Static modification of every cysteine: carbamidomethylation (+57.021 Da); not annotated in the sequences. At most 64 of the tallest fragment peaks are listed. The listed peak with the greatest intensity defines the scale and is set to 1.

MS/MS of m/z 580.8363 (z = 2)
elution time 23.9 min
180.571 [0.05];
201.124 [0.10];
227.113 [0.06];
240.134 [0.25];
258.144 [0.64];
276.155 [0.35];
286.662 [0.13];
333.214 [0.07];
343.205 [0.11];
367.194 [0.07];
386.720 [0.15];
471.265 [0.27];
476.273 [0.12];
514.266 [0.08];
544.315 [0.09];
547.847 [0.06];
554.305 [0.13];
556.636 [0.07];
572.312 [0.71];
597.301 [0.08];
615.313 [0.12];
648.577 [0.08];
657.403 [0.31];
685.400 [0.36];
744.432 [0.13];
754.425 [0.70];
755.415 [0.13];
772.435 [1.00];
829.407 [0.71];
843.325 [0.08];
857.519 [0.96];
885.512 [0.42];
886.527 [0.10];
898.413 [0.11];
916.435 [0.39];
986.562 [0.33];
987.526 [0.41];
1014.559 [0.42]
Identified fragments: 276.155 = y2 +EK | 476.273 = y4 +SI | 343.205 = b3 +RSV | 471.265 = b4 +Q | 572.312 = b5 +T | 286.662 = b5²⁺ | 685.400 = b6 +I | 772.435 = b7 +S | 386.720 = b7²⁺ | 885.512 = b8 +I | 1014.559 = b9 +E | 258.144 = y2-H2O | 986.562 = y9-H2O | 987.526 = y9-NH3 | 227.113 = b2-NH3 | 554.305 = b5-H2O | 754.425 = b7-H2O | 755.415 = b7-NH3 | 657.403 = a6 | 744.432 = a7 | 857.519 = a8 | 201.124 = int(IS)
Suggested sequence: RSVQTISIEK
Posterior probability: 0.99
Modified residues: none
Molecular formula: C49H89N15O17
Calculated monoisotopic mass: 1159.6561 Da
Precursor error: +1.7 ppm
Intensity explained: 77%
Cleavages seen: 7 of 9
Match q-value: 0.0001
Species: Leishmania mexicana
Measured neutral mass: 1159.658 Da
Probable second peptide in the scan: RDEITVDSVK, 2+, precursor 581.31. Ions: 333.214 = y3 | 514.266 = b4 | 615.313 = b5 | 829.407 = b7 | 916.435 = b8

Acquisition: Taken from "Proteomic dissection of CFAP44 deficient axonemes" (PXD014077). The sample material stems from Leishmania mexicana MHOM/GT/2001/U1103. Sample conditions: strain: MHOM/GT/2001/U1103 Cas9 T7; material: flagellar skeletons (axonemes) of promastigotes; genotype: parental (Cas9 T7); extract: detergent- and salt-insoluble flagellar skeleton fraction. Protein cleavage by trypsin. How were the spectra acquired? On Q Exactive, using HCD.